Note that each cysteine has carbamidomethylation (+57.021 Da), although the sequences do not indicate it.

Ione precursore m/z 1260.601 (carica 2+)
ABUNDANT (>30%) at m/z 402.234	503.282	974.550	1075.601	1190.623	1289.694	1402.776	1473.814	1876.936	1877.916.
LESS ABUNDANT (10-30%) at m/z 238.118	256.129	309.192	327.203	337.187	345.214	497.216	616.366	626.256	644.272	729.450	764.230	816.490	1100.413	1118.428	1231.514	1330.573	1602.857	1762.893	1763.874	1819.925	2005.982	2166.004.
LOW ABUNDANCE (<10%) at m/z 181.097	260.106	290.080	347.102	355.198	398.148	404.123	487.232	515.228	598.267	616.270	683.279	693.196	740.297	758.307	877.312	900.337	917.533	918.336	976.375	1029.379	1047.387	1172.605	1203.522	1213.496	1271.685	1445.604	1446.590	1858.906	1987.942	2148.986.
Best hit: GPTVCEGGCEAIVDTGTSLITGPTK
Reliability: 0.99
Could also be: none
Matched intensity: 89% | Protein: Cathepsin D (CTSD, A0A674HIU5) | Taxon: Taeniopygia guttata | Precursor neutral mass: 2519.187 Da
Labelled peaks: 238.12 b3-18, 256.13 b3, 260.11 VC internal, 290.08 CE internal, 327.20 y3-18, 337.19 b4-18, 345.21 y3, 347.10 CEG internal, 355.20 b4, 402.23 y4, 404.12 CEGG internal, 487.23 a5, 497.22 b5-18, 503.28 y5, 515.23 b5, 616.37 y6, 626.26 b6-18, 644.27 b6, 683.28 b7-18, 729.45 y7, 740.30 b8-18, 758.31 b8, 816.49 y8, 900.34 b9-18, 917.53 y9, 918.34 b9, 974.55 y10, 1029.38 b10-18, 1047.39 b10, 1075.60 y11, 1100.41 b11-18, 1118.43 b11, 1172.61 y12-18, 1190.62 y12, 1213.50 b12-18, 1231.51 b12, 1271.69 y13-18, 1289.69 y13, 1330.57 b13, 1402.78 y14, 1445.60 b14, 1473.81 y15, 1602.86 y16, 1762.89 y17, 1819.93 y18, 1858.91 y19-18, 1876.94 y19, 2005.98 y20, 2148.99 y21-17, 2166.00 y21

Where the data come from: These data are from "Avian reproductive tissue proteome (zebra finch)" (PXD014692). Derived from Taeniopygia guttata. The study characterises the germline-restricted chromosome (GRC) of the zebra finch and tests whether GRC-linked gene paralogs are translated. Testes from seven males and ovaries from two females were analysed by gel-fractionated shotgun proteomics, searching for peptides specific to GRC-linked versus autosomal paralogs. Gonads dounced in RIPA buffer, 150 µg protein run on NuPAGE gel, 4 molecular-weight fractions per sample, in-gel trypsin digestion, StageTip desalting; EASY-nLC 1200 C18 215-min gradient, Q Exactive HF Top20 DDA, MaxQuant LFQ. Conditions of this sample: run type: fraction series; extract: RIPA buffer protein extract, SDS-PAGE in-gel tryptic digest. Proteolytic enzyme: trypsin. Precursors were fragmented using HCD.